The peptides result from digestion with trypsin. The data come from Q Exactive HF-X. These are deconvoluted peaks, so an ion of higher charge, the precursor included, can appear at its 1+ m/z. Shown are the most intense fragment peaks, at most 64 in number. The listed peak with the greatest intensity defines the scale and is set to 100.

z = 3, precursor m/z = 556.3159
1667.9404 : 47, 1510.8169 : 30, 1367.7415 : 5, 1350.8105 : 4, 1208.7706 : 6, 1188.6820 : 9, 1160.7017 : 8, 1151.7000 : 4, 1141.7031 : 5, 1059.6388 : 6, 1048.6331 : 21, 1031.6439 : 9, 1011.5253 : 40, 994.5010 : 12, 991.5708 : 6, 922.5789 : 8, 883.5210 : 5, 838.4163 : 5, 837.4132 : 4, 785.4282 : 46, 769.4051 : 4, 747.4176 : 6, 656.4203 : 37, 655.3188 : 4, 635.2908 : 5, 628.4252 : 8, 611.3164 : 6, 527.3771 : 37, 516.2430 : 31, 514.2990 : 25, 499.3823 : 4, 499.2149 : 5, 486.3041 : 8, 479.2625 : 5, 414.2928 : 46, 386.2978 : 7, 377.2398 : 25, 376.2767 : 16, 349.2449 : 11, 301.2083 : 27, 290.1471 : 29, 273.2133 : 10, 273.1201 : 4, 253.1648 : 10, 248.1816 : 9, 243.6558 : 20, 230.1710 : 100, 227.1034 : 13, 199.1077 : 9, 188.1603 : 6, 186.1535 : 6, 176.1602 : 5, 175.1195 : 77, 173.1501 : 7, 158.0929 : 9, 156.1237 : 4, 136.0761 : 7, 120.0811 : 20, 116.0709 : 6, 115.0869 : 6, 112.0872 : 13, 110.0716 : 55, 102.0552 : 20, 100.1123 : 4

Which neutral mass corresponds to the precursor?
The calculation (m/z − 1.00728) × 3 returns 1665.926 Da.

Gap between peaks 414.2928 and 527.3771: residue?
Gap of 113.0843 observed, consistent with residue mass 113.0841 for leucine or isoleucine (L/I).

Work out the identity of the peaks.
y1 +R at 175.1195 | y2 +D at 290.1471 | y4 +PE at 516.2430 | y6 +LR at 785.4282 | y8 +PE at 1011.5253 | b1 +(tmt)-A at 301.2083 | b2 +L at 414.2928 | b3 +L at 527.3771 | b4 +E at 656.4203 | b8 at 1151.7000 | y1-NH3 at 158.0929 | y2-NH3 at 273.1201 | y4-NH3 at 499.2149 | y5-NH3 at 655.3188 | y8-NH3 at 994.5010 | a1 at 273.2133 | a2 at 386.2978 | a3 at 499.3823 | a4 at 628.4252 | EP-CO internal at 199.1077 | EP internal at 227.1034 | immonium E at 102.0552 | immonium R-NH3 at 112.0872 | cleaved tag at 230.1710

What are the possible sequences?
(tmt)-ALLEPELRPEDR 99%

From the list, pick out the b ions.
b1, b2, b3, b4 and b8.

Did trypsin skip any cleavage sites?
Missed sites: 0.